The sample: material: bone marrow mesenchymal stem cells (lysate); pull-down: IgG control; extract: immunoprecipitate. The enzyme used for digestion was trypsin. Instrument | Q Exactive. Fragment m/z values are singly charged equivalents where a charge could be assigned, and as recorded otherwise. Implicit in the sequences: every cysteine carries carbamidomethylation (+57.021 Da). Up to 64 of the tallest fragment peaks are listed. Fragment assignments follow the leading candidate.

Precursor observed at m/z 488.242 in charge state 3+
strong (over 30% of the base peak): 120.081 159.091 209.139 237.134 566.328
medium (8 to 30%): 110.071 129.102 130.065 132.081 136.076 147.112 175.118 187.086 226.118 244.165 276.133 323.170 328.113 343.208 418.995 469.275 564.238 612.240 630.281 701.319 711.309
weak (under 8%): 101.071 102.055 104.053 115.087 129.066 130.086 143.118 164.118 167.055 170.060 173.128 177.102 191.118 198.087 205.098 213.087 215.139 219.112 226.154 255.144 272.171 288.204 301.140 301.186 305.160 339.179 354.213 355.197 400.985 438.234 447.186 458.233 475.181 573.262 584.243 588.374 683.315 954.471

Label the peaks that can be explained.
{"imm Q": 101.071, "imm H": 110.071, "imm F": 120.081, "y1-H2O": 129.102, "y1-NH3": 130.086, "y1": 147.112, "imm W": 159.091, "a2": 209.139, "internal PD": 213.087, "internal PQ": 226.118, "y2-H2O": 226.154, "b2": 237.134, "y2": 244.165, "internal PPQ": 323.170, "internal PDD": 328.113, "y3-H2O": 354.213, "y3-NH3": 355.197, "y4": 469.275, "internal PDDF": 475.181, "b5": 564.238, "y5": 566.328, "a6": 683.315, "b6": 711.309}

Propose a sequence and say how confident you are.
HVPDDFWPPQPK
P(correct): 99%
Also possible: nothing close

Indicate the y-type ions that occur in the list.
y1, y2, y4 and y5.

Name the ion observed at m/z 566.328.
m/z 566.328 is due to y5, that is, the last 5 residues (PPQPK), charge 1+.

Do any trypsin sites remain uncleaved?
There are none.

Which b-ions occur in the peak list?
b2, b5 and b6.